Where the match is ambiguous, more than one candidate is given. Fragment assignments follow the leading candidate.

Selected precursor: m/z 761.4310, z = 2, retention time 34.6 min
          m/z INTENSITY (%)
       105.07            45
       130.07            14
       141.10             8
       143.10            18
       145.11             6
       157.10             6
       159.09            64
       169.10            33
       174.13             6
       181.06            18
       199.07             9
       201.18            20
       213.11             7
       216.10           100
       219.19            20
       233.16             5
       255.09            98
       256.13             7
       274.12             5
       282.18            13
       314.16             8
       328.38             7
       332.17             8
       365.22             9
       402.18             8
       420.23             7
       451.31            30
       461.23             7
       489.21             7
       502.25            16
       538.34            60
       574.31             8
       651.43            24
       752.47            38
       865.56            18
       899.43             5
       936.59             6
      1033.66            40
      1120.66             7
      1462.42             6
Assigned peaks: 451.31 (y1); 538.34 (y2); 651.43 (y3); 752.47 (y4); 865.56 (y5); 936.59 (y6); 1033.66 (y7); 1120.66 (y8); 216.10 (b2); 402.18 (b3); 489.21 (b4); 199.07 (b2-NH3); 141.10 (int(PA-CO)); 169.10 (int(PA)); 256.13 (int(SPA)); 274.12 (int(WS)); 159.09 (imm. W)
Candidate peptides:
  SQWSPALTISK[+304.2054]: 99%
Modifications: an iTRAQ 8-plex tag on K11; Elemental formula: C62[13C]7H112N17[15N]O20; Precursor error: -2.0 ppm; Intensity explained: 56%; Bonds covered: 9 of 10; Neutral mass: 1520.847 Da

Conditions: Protease for the digest: trypsin. Data were collected on Q Exactive.